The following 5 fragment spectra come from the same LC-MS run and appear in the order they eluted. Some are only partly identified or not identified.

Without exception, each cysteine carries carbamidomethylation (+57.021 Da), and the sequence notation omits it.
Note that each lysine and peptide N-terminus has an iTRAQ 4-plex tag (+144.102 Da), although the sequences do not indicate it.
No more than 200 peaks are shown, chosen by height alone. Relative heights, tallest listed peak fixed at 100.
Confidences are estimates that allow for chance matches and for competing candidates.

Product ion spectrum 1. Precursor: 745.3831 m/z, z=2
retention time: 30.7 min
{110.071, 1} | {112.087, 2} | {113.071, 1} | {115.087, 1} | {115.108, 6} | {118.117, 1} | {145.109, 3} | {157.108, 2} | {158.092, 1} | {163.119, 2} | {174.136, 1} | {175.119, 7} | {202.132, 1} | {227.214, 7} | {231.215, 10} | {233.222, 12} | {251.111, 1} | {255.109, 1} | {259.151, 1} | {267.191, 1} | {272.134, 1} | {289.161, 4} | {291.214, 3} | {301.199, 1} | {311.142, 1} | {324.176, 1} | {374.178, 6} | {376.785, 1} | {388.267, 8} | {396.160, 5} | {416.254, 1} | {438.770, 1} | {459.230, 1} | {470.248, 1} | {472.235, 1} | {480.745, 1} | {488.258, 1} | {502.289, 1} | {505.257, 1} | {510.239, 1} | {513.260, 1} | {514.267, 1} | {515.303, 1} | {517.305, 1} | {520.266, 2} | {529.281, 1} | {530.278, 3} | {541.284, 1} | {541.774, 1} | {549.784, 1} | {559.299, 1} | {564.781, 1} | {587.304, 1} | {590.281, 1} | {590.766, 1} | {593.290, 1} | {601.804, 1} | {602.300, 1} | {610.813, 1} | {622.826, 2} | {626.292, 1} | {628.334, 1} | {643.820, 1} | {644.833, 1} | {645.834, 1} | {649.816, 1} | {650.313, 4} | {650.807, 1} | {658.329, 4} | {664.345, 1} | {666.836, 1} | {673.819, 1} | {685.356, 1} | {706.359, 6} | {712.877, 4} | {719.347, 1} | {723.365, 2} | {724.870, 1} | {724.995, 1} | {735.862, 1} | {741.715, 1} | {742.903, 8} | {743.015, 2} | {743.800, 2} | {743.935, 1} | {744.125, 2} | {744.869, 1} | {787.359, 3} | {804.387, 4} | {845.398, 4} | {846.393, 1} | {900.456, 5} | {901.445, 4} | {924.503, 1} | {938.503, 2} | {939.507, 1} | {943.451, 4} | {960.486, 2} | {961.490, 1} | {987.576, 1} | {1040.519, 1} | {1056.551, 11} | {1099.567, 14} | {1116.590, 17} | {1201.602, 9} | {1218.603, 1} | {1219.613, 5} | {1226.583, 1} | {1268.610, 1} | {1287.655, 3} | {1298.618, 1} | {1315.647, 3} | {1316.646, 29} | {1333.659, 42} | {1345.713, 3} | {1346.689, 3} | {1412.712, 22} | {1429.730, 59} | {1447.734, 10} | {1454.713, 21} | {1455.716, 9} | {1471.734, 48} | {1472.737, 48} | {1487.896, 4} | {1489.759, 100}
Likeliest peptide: GGDRPVNPLENR, carrying a sodium ion in place of a proton (+21.982 Da) at an undetermined site
Conf.: 40%
Close rivals: something else (prob. 60%)
What each peak is: 175.119 y1; 289.161 y2; 960.486 y8; 480.745 y8^2+; 1116.590 y9; 202.132 b1; 259.151 b2; 374.178 b3; 530.278 b4; 1201.602 b10; 1315.647 b11; 658.329 b11^2+; 157.108 y1-H2O; 158.092 y1-NH3; 272.134 y2-NH3; 943.451 y8-NH3; 472.235 y8-NH3^2+; 1099.567 y9-NH3; 1298.618 b11-NH3; 649.816 b11-NH3^2+; 174.136 a1; 1287.655 a11; 1489.759 precursor; 112.087 imm(R-NH3); 145.109 whole tag; 115.108 tag reporter; 961.490 y8 M+1

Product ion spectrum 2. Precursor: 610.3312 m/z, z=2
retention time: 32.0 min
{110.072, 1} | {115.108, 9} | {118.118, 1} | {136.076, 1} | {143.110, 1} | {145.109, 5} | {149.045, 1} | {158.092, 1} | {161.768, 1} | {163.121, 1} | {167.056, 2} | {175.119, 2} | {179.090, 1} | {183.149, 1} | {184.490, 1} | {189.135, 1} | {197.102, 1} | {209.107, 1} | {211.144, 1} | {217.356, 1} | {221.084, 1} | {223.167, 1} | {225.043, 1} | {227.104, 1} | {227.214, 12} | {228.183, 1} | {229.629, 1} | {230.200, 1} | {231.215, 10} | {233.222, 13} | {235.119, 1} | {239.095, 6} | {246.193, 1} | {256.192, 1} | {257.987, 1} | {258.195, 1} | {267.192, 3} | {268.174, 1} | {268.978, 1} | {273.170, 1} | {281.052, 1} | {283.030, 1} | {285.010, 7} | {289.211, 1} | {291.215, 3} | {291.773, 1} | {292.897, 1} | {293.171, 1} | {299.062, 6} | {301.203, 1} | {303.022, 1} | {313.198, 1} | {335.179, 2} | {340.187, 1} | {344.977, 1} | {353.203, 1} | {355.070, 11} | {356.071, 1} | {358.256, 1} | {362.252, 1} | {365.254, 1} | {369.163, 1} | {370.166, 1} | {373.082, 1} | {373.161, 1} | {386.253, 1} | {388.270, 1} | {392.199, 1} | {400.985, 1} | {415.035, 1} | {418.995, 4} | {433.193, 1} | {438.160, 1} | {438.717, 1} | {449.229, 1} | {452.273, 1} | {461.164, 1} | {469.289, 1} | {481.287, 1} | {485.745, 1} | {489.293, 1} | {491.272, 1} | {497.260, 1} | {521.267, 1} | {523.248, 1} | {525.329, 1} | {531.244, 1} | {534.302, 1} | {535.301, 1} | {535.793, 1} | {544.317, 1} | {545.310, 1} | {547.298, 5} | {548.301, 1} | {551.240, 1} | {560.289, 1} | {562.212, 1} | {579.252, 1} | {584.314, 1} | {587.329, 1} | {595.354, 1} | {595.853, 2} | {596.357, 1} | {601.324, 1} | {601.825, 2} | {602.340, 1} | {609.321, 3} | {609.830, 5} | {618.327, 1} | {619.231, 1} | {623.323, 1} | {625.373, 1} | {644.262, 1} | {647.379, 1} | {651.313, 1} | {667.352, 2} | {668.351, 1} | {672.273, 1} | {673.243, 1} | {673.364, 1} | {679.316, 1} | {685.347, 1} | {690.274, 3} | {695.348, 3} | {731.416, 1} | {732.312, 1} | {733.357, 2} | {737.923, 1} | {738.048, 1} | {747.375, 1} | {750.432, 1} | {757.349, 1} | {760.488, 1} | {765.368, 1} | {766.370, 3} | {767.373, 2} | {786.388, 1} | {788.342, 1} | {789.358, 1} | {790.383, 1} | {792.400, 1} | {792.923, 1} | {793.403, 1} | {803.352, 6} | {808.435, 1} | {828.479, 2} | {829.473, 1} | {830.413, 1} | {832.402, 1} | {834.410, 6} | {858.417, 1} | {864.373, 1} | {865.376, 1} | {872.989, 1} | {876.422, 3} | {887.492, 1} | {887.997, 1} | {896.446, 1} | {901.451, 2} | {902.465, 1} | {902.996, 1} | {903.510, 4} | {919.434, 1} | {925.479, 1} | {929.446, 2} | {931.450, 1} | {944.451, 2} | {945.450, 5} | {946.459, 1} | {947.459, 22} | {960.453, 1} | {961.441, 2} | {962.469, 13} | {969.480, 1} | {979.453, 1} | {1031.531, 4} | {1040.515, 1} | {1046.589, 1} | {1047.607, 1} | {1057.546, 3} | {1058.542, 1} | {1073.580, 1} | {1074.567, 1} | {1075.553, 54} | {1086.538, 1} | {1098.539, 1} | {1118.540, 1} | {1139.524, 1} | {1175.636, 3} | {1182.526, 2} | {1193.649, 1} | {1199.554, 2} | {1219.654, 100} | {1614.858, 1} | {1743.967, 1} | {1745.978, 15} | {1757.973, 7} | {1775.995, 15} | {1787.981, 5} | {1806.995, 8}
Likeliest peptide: IQTGEYAK with a sodium ion in place of a proton (+21.982 Da); the site is not settled
Conf.: 40%
Close rivals: something else (prob. 60%)
What each peak is: 291.215 y1; 362.252 y2; 733.357 y5; 834.410 y6; 962.469 y7; 258.195 b1; 386.253 b2; 544.317 b4; 695.348 b5; 858.417 b6; 929.446 b7; 944.451 y7-H2O; 945.450 y7-NH3; 469.289 b3-H2O; 230.200 a1; 358.256 a2; 667.352 a5; 830.413 a6; 901.451 a7; 601.324 precursor-H2O^2+; 1219.654 precursor; 136.076 imm(Y); 145.109 whole tag; 115.108 tag reporter; 668.351 a5 M+1; 946.459 y7-NH3 M+1

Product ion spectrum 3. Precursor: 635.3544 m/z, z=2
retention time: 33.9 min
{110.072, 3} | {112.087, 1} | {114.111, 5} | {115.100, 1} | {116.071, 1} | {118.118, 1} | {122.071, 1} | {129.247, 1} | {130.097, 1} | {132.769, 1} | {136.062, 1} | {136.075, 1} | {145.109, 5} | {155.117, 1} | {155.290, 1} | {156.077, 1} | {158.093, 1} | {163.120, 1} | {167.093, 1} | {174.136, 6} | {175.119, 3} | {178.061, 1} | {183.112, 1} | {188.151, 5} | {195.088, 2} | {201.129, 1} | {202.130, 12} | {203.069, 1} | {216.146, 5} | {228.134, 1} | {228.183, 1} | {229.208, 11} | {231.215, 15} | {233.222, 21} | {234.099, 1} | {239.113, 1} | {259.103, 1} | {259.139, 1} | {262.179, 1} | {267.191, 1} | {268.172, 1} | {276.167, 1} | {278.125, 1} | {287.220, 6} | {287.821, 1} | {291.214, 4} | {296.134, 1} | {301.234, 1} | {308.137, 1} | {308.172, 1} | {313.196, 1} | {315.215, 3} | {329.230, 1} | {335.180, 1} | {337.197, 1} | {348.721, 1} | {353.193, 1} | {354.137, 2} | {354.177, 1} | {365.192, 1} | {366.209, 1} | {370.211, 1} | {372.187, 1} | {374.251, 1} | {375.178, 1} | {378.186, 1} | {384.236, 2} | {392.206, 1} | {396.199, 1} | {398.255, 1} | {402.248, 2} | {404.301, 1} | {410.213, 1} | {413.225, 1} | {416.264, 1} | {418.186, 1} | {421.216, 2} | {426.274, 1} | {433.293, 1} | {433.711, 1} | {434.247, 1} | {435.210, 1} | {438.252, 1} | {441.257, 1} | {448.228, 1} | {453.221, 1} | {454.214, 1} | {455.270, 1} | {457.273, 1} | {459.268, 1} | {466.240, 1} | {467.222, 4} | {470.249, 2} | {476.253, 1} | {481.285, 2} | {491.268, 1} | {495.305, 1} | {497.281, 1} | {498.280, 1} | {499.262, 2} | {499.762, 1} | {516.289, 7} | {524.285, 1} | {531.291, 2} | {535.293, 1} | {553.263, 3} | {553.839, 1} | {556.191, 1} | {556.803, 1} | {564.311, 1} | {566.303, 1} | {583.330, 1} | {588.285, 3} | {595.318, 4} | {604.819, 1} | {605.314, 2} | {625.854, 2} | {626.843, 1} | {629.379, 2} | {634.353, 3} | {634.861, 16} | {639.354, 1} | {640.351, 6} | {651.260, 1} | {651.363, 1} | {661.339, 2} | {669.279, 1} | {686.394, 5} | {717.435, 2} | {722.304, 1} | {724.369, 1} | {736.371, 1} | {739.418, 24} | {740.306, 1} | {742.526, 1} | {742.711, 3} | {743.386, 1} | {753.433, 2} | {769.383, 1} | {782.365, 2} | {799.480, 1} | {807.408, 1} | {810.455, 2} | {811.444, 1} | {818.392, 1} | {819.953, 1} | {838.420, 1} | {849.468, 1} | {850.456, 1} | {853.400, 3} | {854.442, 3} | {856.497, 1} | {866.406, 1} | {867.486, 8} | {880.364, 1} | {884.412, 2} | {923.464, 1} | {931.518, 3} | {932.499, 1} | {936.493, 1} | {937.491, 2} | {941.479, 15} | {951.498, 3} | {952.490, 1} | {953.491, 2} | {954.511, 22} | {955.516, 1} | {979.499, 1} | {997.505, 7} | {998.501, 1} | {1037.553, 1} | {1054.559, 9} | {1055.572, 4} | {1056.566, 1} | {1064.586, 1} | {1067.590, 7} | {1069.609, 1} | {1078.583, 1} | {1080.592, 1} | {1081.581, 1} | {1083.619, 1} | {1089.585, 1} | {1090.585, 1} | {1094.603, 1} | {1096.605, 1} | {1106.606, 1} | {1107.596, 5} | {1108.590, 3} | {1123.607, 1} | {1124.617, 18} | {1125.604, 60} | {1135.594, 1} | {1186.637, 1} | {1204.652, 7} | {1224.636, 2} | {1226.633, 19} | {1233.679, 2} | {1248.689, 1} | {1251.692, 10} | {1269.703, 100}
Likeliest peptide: AISDGAANIK plus a sodium ion in place of a proton (+21.982 Da), site not determined
Conf.: 40%
Close rivals: something else (prob. 60%)
What each peak is: 291.214 y1; 404.301 y2; 717.435 y6; 854.442 y7; 941.479 y8; 1054.559 y9; 216.146 b1; 329.230 b2; 416.264 b3; 866.406 b8; 979.499 b9; 923.464 y8-H2O; 398.255 b3-H2O; 188.151 a1; 301.234 a2; 951.498 a9; 626.843 precursor-NH3^2+; 1269.703 precursor; 145.109 whole tag; 114.111 tag reporter

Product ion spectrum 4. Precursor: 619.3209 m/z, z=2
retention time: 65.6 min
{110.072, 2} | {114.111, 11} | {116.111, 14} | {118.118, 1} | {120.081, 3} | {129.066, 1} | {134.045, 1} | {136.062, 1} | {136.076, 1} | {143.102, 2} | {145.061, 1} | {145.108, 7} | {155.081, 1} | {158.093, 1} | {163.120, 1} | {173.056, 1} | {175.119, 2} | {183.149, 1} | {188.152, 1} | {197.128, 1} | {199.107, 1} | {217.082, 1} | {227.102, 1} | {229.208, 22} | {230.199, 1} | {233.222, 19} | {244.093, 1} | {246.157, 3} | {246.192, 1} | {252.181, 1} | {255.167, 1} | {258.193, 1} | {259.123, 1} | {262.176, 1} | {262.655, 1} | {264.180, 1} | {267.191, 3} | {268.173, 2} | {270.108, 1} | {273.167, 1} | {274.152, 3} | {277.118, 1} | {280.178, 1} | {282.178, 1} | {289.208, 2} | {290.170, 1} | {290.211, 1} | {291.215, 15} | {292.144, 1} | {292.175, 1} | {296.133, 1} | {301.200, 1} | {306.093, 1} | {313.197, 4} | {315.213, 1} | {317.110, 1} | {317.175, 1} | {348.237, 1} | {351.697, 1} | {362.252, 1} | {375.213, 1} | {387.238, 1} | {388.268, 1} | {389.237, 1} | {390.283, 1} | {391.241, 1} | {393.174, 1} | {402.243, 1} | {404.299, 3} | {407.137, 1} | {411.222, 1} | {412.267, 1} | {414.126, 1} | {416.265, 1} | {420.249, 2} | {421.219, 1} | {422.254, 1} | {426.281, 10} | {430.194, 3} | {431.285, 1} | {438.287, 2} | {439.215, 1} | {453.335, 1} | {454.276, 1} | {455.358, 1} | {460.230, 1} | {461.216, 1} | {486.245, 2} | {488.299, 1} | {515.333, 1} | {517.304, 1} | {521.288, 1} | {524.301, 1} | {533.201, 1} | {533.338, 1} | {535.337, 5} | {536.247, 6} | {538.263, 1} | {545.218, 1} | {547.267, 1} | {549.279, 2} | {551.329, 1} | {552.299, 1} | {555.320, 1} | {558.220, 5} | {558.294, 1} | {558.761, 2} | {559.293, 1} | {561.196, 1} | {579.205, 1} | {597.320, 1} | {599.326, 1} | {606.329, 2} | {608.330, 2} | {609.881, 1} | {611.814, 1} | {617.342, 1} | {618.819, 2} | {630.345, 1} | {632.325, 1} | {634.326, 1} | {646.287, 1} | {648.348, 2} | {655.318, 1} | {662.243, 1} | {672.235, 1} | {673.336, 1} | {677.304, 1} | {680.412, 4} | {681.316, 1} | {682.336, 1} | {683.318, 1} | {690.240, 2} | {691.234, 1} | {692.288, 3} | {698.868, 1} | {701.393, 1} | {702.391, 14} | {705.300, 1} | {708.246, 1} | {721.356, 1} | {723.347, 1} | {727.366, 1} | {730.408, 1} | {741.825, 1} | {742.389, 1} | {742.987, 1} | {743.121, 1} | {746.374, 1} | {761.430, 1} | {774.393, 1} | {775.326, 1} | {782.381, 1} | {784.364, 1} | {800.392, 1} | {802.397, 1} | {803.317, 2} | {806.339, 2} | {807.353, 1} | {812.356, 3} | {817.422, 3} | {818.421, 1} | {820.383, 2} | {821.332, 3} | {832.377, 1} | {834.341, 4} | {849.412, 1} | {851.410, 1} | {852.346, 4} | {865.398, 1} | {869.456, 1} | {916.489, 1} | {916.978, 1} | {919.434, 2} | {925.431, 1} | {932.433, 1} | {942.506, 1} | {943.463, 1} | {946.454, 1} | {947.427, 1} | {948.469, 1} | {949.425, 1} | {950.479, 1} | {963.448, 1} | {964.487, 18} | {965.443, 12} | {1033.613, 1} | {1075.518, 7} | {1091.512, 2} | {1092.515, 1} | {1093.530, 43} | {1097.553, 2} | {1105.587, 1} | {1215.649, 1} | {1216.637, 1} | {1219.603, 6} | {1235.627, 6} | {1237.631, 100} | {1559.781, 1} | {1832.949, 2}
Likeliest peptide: EFDFEIK with a sodium ion in place of a proton (+21.982 Da) (unlocalised)
Conf.: 90%
Close rivals: none in contention
Taxon: Neisseria gonorrhoeae
What each peak is: 291.215 y1; 404.299 y2; 555.320 y3; 702.391 y4; 351.697 y4^2+; 817.422 y5; 964.487 y6; 274.152 b1; 421.219 b2; 536.247 b3; 683.318 b4; 834.341 b5; 947.427 b6; 800.392 y5-NH3; 246.157 a1; 655.318 a4; 919.434 a6; 1237.631 precursor; 120.081 imm(F); 145.108 whole tag; 114.111 tag reporter; 116.111 tag reporter; 818.421 y5 M+1

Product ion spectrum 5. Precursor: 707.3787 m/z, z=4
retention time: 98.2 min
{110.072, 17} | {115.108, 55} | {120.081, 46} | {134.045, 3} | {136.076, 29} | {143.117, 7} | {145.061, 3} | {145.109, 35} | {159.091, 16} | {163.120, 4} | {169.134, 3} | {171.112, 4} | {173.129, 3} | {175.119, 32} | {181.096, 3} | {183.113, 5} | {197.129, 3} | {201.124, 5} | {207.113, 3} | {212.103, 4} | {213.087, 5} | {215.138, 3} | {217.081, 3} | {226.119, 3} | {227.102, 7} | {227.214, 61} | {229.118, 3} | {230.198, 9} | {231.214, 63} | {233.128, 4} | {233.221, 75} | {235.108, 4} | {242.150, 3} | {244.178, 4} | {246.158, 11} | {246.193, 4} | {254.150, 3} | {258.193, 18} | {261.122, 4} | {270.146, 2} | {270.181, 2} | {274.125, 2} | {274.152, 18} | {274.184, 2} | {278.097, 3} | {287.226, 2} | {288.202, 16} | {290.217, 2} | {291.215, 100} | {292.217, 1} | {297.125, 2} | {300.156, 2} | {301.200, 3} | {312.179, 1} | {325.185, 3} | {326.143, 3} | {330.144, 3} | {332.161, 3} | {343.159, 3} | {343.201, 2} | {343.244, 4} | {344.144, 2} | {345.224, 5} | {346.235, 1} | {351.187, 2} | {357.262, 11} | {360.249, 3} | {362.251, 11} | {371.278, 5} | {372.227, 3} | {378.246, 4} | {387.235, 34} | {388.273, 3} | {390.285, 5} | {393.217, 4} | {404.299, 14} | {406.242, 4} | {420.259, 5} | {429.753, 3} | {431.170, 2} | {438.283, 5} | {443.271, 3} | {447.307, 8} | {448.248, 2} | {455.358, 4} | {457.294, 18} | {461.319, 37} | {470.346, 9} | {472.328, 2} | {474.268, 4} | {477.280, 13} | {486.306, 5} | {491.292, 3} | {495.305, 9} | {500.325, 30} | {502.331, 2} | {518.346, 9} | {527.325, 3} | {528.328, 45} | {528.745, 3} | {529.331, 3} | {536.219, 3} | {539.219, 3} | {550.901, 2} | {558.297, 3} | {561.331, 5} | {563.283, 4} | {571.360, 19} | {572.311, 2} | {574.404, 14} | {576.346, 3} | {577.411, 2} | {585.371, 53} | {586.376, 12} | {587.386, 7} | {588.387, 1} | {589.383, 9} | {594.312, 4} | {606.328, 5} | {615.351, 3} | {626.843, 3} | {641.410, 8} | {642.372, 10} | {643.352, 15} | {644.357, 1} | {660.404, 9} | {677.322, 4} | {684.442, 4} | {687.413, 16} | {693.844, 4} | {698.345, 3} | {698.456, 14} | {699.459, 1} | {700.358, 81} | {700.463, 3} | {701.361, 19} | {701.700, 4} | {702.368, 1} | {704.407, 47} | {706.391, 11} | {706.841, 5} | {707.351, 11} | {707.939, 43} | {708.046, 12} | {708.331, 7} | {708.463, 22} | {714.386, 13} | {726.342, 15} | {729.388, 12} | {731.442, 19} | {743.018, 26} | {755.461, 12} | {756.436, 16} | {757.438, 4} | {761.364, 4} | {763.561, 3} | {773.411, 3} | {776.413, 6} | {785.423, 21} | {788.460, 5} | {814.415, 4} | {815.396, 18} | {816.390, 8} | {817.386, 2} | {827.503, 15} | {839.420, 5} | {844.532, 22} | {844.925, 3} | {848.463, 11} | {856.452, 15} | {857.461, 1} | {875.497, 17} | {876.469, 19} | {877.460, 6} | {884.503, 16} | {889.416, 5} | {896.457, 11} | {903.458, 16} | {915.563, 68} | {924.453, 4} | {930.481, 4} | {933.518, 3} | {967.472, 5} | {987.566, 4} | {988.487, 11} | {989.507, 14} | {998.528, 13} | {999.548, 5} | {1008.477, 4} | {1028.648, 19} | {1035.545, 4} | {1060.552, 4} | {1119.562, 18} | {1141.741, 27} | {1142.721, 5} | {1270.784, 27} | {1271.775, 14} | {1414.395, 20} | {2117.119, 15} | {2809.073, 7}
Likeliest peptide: VVNAIDNQPNNFGFAYDVELGIK via the M+1 peak
Conf.: 80%
Close rivals: something else (prob. 20%)
What each peak is: 291.215 y1; 404.299 y2; 461.319 y3; 574.404 y4; 244.178 b1; 343.244 b2; 457.294 b3; 528.328 b4; 641.410 b5; 756.436 b6; 998.528 b8; 120.081 imm(F); 136.076 imm(Y); 145.109 whole tag; 115.108 tag reporter; 292.217 y1 M+1; 529.331 b4 M+1; 757.438 b6 M+1

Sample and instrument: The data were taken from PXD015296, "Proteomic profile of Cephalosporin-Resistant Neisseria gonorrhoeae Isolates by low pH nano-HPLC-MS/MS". In terms of species, the sample is from Neisseria gonorrhoeae. The study compares the whole-cell proteomes of three extended-spectrum cephalosporin-resistant Neisseria gonorrhoeae clinical isolates with the susceptible reference strain ATCC 49226 to explore resistance mechanisms. All four strains were labelled with iTRAQ 4plex, mixed, and fractionated by high-pH reversed-phase chromatography before low-pH nano-LC-MS/MS. Digest: trypsin. Tandem mass spectra were obtained on Q Exactive.